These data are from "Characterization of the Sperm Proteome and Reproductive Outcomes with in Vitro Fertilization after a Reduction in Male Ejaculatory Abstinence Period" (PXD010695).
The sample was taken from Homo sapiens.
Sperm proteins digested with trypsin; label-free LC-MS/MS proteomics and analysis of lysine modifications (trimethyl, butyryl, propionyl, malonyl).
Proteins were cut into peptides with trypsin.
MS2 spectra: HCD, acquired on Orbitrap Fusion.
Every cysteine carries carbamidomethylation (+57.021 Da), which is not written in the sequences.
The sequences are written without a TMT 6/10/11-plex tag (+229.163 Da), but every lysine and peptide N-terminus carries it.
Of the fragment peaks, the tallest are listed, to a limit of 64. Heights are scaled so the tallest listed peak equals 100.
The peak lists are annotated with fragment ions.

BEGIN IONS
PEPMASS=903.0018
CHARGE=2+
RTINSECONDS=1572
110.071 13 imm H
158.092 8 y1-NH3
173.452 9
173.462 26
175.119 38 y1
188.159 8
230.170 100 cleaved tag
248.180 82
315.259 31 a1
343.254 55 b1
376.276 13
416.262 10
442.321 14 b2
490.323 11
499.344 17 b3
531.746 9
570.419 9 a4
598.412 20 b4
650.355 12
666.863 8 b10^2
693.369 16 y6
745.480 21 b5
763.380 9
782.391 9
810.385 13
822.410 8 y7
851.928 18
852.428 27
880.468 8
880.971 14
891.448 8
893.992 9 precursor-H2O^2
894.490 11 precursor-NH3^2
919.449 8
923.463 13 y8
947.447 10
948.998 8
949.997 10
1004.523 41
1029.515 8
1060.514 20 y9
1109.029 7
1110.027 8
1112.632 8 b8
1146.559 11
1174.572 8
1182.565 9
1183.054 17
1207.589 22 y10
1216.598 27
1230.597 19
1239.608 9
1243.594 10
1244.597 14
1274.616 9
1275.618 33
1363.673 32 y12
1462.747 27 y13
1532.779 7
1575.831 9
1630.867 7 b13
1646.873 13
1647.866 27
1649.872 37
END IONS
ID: LVGVFHTEYGALNR
Est. probability: 0.99
Elemental formula: C80[13C]4H130N21[15N]O22
Intensity explained: 44%
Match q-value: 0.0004
Order not fixed by the main ion series: Y9-G10, A11-N13